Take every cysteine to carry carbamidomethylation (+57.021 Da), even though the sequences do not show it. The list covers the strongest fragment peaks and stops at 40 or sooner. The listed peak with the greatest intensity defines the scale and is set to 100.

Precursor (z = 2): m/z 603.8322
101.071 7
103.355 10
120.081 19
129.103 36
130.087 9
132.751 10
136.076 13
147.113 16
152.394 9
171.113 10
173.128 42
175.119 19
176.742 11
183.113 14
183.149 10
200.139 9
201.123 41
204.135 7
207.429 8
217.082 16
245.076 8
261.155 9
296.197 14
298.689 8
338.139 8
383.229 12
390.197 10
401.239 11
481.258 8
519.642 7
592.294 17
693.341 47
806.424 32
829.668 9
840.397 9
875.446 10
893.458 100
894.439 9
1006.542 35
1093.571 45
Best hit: ISISLTTTEGGK
Confidence in the match: 75%
Explained peaks: 129.103 y1-18, 130.087 y1-17, 147.113 y1, 173.128 a2, 183.113 b2-18, 201.123 b2, 204.135 y2, 261.155 y3, 296.197 b3-18, 383.229 b4-18, 390.197 y4, 401.239 b4, 592.294 y6, 693.341 y7, 806.424 y8, 875.446 y9-18, 893.458 y9, 1006.542 y10, 1093.571 y11

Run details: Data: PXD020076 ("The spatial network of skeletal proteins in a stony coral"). organism=Stylophora pistillata. The sample: material: skeleton (cleaned skeletal powder); treatment: BS3 cross-linking; extract: EDTA-soluble skeletal organic matrix. Cleavage enzyme: trypsin. Measurements were performed with Q Exactive HF as the instrument.